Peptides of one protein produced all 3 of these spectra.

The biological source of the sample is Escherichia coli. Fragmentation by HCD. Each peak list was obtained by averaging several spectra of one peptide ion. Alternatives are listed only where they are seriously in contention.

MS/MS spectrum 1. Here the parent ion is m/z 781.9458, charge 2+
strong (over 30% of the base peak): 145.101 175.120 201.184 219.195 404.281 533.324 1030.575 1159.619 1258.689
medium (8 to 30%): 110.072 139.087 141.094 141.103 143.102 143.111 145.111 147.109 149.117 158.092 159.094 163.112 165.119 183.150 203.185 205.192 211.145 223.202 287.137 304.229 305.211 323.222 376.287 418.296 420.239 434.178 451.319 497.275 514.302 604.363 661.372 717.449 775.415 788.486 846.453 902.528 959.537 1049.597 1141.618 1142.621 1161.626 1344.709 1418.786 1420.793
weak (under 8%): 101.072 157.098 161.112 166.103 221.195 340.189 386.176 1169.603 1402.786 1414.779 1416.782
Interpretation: (itraq8)-VEALANFPIER [99%]
Labelled peaks:
y1-NH3 158.092
y1 175.120
int(PI-CO) 183.150
int(PI) 211.145
y2-NH3 287.137
tag ion 305.211
int(PIE) 340.189
a1 376.287
b1 404.281
y4-NH3 497.275
y4 514.302
b2 533.324
b3 604.363
y5 661.372
b4 717.449
y6 775.415
b5 788.486
y7 846.453
b6 902.528
y8 959.537
y9 1030.575
b7 1049.597
y10 1159.619

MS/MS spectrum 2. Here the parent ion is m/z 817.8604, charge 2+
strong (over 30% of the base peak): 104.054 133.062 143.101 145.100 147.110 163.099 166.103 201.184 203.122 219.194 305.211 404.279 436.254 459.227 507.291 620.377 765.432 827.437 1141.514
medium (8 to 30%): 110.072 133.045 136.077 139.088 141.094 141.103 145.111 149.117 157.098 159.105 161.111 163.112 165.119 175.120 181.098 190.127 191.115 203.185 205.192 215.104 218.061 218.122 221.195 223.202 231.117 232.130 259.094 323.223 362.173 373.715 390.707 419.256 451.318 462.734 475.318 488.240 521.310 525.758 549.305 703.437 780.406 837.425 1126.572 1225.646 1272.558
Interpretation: (itraq8)-MAIC(cam)GSC(cam)GMMVN [99%]
Labelled peaks:
imm(M) 104.054
imm(C(cam)) 133.045
y1 133.062
y2-NH3 215.104
y2 232.130
tag ion 305.211
b1 436.254
b2 507.291
b3 620.377
b4 780.406
b5 837.425
b8 1141.514
b9 1272.558

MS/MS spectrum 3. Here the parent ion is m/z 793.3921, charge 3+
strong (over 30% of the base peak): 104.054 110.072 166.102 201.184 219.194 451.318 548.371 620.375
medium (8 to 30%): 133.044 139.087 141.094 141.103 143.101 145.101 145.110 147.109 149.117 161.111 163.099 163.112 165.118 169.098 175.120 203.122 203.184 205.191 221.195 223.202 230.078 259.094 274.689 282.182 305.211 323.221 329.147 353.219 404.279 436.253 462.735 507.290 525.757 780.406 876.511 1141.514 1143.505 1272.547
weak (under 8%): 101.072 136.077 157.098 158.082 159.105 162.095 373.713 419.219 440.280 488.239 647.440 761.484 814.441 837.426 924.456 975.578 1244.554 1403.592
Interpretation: (itraq8)-MAIC(cam)GSC(cam)GMMVN(deam)NVPK(itraq8) [90%]; (itraq8)-MAIC(cam)GSC(cam)GMMVNN(deam)VPK(itraq8) [5%]
These differ only in where the modification sits.
Labelled peaks, taking the likeliest candidate:
imm(M) 104.054
imm(C(cam)) 133.044
y2^2 274.689
tag ion 305.211
int(VN(deam)N) 329.147
b1 436.253
y1 451.318
b2 507.290
y2 548.371
b3 620.375
y3 647.440
y4 761.484
b4 780.406
b5 837.426
y5 876.511
b6 924.456
y6 975.578
b8 1141.514
a9 1244.554
b9 1272.547
b10 1403.592

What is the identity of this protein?
Fumarate reductase iron-sulfur subunit (frdB, P0AC47).

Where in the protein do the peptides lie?
MAICGSCGMMVN (60-71), MAICGSCGMMVNNVPK (60-75), VEALANFPIER (91-101).

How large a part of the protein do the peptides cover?
11% (27 of 244 residues).